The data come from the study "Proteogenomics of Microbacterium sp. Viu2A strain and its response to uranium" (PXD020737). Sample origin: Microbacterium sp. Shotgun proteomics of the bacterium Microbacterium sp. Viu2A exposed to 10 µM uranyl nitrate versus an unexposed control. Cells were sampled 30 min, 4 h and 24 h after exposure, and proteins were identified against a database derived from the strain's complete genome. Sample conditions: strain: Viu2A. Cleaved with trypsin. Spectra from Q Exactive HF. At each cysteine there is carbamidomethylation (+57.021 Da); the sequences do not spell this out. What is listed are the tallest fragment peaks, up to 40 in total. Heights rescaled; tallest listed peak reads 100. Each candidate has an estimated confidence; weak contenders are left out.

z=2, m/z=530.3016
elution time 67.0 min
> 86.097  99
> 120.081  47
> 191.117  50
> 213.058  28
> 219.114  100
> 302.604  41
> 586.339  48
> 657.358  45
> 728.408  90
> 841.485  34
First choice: AFLAAGVPGTR
ID confidence: fairly high, 90%
Modifications: none
Monoisotopic mass: 1058.5873 Da
Share of listed intensity explained: 88%
Bonds covered: 4 of 10
Observed mass: 1058.589 Da
Order taken from the database: A1-F2, G6-R11
Identified fragments: Imm-L/I at 86.097 | Imm-F at 120.081 | a2 at 191.117 | b2 at 219.114 | y6 at 586.339 | y7 at 657.358 | y8 at 728.408 | y9 at 841.485